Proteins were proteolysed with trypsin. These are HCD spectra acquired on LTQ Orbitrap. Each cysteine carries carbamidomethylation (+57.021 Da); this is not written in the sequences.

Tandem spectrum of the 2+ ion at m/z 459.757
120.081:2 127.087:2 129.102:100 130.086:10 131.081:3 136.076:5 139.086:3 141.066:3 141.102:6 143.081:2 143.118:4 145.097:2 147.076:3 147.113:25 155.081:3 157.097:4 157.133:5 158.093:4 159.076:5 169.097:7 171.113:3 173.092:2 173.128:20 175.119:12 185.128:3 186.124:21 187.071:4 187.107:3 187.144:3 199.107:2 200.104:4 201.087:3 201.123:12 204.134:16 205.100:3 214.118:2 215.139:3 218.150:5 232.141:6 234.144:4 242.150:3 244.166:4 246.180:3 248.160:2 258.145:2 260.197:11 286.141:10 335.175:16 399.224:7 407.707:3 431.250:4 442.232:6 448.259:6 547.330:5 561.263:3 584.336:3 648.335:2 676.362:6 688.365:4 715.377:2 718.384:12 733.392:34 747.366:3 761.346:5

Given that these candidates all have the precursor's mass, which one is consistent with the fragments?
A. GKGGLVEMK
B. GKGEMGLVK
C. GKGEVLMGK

GKGEVLMGK, labeled C.

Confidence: confident
Annotated peaks: 129.102 [y1-H2O] | 733.392 [y7] | 147.113 [y1] | 186.124 [b2] | 335.175 [y3] | 204.134 [y2] | 130.086 [y1-NH3] | 286.141 [internal-GEV] | 169.097 [b2-NH3] | 399.224 [internal-GEVL] | 448.259 [y4] | 676.362 [y6] | 547.330 [y5] | 431.250 [y8^2+] | 584.336 [b6] | 187.107 [y2-NH3] | 715.377 [b7]